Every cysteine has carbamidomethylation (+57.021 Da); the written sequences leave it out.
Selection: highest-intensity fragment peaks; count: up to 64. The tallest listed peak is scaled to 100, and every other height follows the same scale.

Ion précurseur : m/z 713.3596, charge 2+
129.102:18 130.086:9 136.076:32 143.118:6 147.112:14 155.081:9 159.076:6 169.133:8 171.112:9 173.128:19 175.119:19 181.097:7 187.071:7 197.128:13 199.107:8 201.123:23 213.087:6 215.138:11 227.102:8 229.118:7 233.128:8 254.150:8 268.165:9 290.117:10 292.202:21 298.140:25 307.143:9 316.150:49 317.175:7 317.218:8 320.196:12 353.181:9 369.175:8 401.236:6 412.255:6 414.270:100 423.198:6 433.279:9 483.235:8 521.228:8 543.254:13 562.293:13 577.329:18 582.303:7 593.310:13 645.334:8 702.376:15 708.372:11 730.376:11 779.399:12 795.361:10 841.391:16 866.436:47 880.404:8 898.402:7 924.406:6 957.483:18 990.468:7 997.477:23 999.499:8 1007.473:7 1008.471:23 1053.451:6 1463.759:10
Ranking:
1. LSDLMSAMYPGLK | 99%
PTMs: none
Precursor error: +0.2 ppm
Share of listed intensity explained: 53%
Bond coverage: 10 of 12
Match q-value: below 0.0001
Neutral mass: 1424.705 Da
Residues the ladder does not order: L1-S2, G11-L12
Fragment ions:
129.102:18[y1-H2O] 130.086:9[y1-NH3] 136.076:32[immonium Y] 143.118:6[internal GL-CO] 147.112:14[y1] 155.081:9[internal PG] 159.076:6[internal SA] 169.133:8[?] 171.112:9[internal GL] 173.128:19[a2] 175.119:19[?] 181.097:7[?] 187.071:7[?] 197.128:13[?] 199.107:8[?] 201.123:23[b2] 213.087:6[?] 215.138:11[?] 227.102:8[?] 229.118:7[internal DL] 233.128:8[?] 254.150:8[?] 268.165:9[internal PGL] 290.117:10[internal MSA] 292.202:21[?] 298.140:25[b3-H2O] 307.143:9[?] 316.150:49[b3] 317.175:7[?] 317.218:8[y3] 320.196:12[?] 353.181:9[?] 369.175:8[?] 401.236:6[?] 412.255:6[?] 414.270:100[y4] 423.198:6[?] 433.279:9[?] 483.235:8[?] 521.228:8[?] 543.254:13[?] 562.293:13[?] 577.329:18[y5] 582.303:7[?] 593.310:13[?] 645.334:8[?] 702.376:15[?] 708.372:11[y6] 730.376:11[?] 779.399:12[y7] 795.361:10[?] 841.391:16[?] 866.436:47[y8] 880.404:8[?] 898.402:7[?] 924.406:6[?] 957.483:18[?] 990.468:7[?] 997.477:23[y9] 999.499:8[?] 1007.473:7[?] 1008.471:23[?] 1053.451:6[?] 1463.759:10[?]

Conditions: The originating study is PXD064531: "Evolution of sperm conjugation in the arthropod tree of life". Recorded for this sample: organism: Cuerna striata; material: spermatostyles (pooled from several males); extract: SDS-PAGE gel slice, in-gel tryptic digest; fraction: gel slice 3. Cleavage enzyme: trypsin. Acquired on Orbitrap Fusion Lumos.